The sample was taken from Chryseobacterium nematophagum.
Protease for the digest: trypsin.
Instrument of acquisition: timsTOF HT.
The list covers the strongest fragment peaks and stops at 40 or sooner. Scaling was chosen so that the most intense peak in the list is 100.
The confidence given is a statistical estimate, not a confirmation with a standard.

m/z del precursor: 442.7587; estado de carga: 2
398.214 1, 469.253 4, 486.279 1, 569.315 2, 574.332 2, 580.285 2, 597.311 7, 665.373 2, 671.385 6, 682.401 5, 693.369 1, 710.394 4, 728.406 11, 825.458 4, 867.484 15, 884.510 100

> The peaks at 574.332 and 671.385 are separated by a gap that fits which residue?
The distance between the peaks is 97.053, which fits the residue mass of proline (P), 97.053.

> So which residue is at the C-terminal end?
Arginine, i.e. R.

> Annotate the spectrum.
{"574.332": "y5", "671.385": "y6 +P", "728.406": "y7 +G", "398.214": "b4", "469.253": "b5 +A", "597.311": "b6 +Q", "710.394": "b7 +L", "580.285": "b6-NH3", "693.369": "b7-NH3", "569.315": "a6", "682.401": "a7", "884.510": "prec"}

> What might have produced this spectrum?
1. RGPSAQLR	confident, 99%

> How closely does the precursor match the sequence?
From the calculated m/z, 442.7567, an error of +4.6 ppm follows.

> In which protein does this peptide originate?
DUF3472 domain-containing protein (D1632_14290, A0A3M7LB49), residues 206 to 213.

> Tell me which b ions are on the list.
b4, b5, b6 and b7.